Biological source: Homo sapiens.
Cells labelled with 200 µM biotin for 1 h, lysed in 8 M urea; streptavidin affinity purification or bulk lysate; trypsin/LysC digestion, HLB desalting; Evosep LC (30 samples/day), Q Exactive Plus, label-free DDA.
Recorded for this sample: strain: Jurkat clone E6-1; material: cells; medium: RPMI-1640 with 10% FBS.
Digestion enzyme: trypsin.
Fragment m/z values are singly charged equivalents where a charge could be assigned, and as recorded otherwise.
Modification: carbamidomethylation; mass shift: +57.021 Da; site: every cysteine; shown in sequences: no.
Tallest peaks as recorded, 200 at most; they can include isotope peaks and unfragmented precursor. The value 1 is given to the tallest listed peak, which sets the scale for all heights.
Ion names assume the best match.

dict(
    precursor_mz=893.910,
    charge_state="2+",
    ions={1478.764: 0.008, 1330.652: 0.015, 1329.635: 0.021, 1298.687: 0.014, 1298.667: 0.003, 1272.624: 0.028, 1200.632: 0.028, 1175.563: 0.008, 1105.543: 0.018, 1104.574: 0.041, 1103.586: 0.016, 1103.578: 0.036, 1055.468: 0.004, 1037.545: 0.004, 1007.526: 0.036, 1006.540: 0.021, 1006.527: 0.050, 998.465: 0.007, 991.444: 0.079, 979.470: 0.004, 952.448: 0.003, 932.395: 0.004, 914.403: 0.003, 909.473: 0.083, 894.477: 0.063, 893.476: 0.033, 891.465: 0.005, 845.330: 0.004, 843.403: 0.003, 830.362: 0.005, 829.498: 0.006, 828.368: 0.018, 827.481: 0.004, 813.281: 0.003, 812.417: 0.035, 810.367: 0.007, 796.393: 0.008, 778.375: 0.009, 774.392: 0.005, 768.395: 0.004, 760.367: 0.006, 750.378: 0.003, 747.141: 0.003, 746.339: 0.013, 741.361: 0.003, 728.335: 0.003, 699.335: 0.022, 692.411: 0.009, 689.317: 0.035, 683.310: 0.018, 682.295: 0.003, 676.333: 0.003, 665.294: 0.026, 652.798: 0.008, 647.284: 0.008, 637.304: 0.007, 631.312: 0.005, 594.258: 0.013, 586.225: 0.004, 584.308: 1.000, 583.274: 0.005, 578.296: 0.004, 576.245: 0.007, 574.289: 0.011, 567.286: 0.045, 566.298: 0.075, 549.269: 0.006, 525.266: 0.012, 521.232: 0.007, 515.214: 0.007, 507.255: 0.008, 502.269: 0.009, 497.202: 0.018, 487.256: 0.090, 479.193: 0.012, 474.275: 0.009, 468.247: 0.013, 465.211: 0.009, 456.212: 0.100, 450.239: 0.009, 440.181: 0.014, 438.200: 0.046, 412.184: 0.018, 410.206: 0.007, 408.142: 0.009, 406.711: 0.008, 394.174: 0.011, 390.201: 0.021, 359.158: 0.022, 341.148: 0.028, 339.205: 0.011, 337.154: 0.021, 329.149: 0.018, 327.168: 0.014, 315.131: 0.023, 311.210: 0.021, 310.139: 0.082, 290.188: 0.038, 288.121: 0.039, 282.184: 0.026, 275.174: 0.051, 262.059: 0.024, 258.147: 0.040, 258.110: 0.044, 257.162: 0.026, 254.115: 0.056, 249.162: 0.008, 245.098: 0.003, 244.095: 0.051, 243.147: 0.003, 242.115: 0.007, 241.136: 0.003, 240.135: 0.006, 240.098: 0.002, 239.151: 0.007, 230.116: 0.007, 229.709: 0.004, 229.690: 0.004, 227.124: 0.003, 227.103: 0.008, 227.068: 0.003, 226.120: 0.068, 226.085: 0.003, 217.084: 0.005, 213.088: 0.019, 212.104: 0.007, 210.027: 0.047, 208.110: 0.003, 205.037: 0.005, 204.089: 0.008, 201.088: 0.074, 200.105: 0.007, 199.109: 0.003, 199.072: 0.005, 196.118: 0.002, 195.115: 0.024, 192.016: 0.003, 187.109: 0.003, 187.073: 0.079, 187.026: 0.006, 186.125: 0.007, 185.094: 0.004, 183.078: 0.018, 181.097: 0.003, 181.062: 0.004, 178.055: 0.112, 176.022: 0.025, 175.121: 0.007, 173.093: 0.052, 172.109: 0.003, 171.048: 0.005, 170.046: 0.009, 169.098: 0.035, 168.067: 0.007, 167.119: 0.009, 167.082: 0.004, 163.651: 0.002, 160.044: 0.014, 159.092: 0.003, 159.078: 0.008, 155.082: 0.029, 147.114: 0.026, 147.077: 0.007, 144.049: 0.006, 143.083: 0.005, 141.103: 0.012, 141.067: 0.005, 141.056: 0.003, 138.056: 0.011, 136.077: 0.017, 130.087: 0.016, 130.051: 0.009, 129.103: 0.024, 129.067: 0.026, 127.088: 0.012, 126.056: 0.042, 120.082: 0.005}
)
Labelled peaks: y1 +K 147.114 | y2 +Q 275.174 | y3 +D 390.201 | y4 +P 487.256 | y5 +P 584.308 | y6 +D 699.335 | y8 +YE 991.444 | y10 +AL 1175.563 | y11 +P 1272.624 | y12 +G 1329.635 | b2 +EA 201.088 | b4 +AG 329.149 | b6 +EG 515.214 | b8 +PA 683.310 | b9 +L 796.393 | y1-H2O 129.103 | y1-NH3 130.087 | y2-H2O 257.162 | y2-NH3 258.147 | y5-H2O 566.298 | y5-NH3 567.286 | y7-H2O 810.367 | b2-H2O 183.078 | b3-H2O 254.115 | b5-H2O 440.181 | b6-H2O 497.202 | b7-H2O 594.258 | b8-H2O 665.294 | b9-H2O 778.375 | a2 173.093 | a9 768.395 | GP-CO internal 127.088 | AG internal 129.067 | PA-CO internal 141.103 | AA internal 143.083 | GP internal 155.082 | GE-CO internal 159.078 | PP-CO internal 167.119 | PA internal 169.098 | DP-CO internal 185.094 | GE internal 187.073 | PP internal 195.115 | AAG internal 200.105 | DP internal 213.088 | GPA internal 226.120 | AGE-H2O internal 240.098 | DQ internal 244.095 | AGE internal 258.110 | PAL internal 282.184 | DPP internal 310.139 | AGEG internal 315.131 | GPAL internal 339.205 | PDQ internal 341.148 | YED internal 408.142 | PPDQ internal 438.200 | LYED internal 521.232 | PALYE internal 574.289 | PALYED internal 689.317 | Imm-Y 136.077 | PP internal isotope 196.118 | GPA internal isotope 227.124 | DQ internal isotope 245.098
Proposed peptides:
#1 EAAGEGPALYEDPPDQK 99%
Chemical formula: C77H115N19O30
Calculated mass: 1785.8057 Da
Share of listed intensity explained: 63%
Backbone bonds with an ion: 13 of 16
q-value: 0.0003